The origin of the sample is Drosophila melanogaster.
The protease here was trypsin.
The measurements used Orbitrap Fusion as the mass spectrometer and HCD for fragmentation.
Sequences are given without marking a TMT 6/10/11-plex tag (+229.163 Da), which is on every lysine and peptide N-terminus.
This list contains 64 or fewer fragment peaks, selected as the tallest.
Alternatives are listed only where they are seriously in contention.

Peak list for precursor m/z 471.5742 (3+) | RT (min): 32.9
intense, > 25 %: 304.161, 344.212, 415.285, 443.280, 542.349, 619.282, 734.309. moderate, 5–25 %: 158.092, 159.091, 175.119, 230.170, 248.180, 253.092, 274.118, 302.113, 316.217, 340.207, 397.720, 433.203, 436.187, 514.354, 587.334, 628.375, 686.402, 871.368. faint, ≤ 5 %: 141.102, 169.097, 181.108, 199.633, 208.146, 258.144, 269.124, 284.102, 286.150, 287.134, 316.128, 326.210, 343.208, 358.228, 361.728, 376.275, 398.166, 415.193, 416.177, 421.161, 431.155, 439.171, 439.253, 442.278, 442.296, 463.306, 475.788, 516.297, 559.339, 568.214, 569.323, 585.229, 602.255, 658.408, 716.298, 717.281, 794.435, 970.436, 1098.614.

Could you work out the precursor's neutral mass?
It comes to 1411.701 Da, via (m/z − 1.00728) × 3.

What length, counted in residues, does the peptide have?
A total of 9 residues.

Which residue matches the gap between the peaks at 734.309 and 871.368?
The difference is 137.059, which corresponds to histidine (H), residue mass 137.059.

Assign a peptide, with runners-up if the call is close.
NVVHDWEER
How sure: very high, 99%

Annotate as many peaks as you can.
158.092 -> y1-NH3; 159.091 -> Imm-W; 175.119 -> y1; 230.170 -> whole tag; 253.092 -> internal HD; 274.118 -> internal DW-CO; 286.150 -> y2-H2O; 287.134 -> y2-NH3; 302.113 -> internal DW; 304.161 -> y2; 316.128 -> internal WE; 316.217 -> a1; 340.207 -> b4++; 344.212 -> b1; 397.720 -> b5++; 415.193 -> y3-H2O; 415.285 -> a2; 416.177 -> y3-NH3; 431.155 -> internal DWE; 433.203 -> y3; 436.187 -> y6++; 439.171 -> internal HDW; 443.280 -> b2; 514.354 -> a3; 542.349 -> b3; 568.214 -> internal HDWE; 602.255 -> y4-NH3; 619.282 -> y4; 716.298 -> y5-H2O; 717.281 -> y5-NH3; 734.309 -> y5; 794.435 -> b5; 871.368 -> y6; 970.436 -> y7

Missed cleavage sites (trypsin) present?
It has none.